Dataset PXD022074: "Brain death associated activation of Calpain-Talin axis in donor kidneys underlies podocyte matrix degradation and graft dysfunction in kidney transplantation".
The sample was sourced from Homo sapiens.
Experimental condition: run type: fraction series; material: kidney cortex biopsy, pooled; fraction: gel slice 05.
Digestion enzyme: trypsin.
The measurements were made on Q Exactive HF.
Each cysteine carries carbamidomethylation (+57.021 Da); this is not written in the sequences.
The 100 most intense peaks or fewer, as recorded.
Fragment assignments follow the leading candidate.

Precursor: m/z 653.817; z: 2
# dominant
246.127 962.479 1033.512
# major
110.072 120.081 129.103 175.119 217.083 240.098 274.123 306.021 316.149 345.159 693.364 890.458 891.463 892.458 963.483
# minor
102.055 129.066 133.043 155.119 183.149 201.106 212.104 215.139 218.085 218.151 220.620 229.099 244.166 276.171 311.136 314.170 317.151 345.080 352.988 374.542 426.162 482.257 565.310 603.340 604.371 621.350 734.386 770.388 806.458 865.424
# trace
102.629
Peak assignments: 175.119 y1 +R, 603.340 y5, 734.386 y6 +M, 865.424 y7 +M, 962.479 y8 +P, 1033.512 y9 +A, 274.123 b2 +CL, 345.159 b3 +A, 133.043 a1, 246.127 a2, 201.106 PM-28 internal, 217.083 SE internal, 229.099 PM internal, 316.149 SEV internal, 102.055 imm E, 218.085 SE internal 13C, 317.151 SEV internal 13C, 963.483 y8 13C
Call: CLAPMMSEVIR - 0.99
Mods: only the fixed ones; Molecular formula: C54H95N15O16S3; Theoretical neutral mass: 1305.6243 Da; Backbone bonds with an ion: 6 of 10; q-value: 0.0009; Protein match: Trifunctional enzyme subunit alpha, mitochondrial (HADHA, P40939); Taxon: Homo sapiens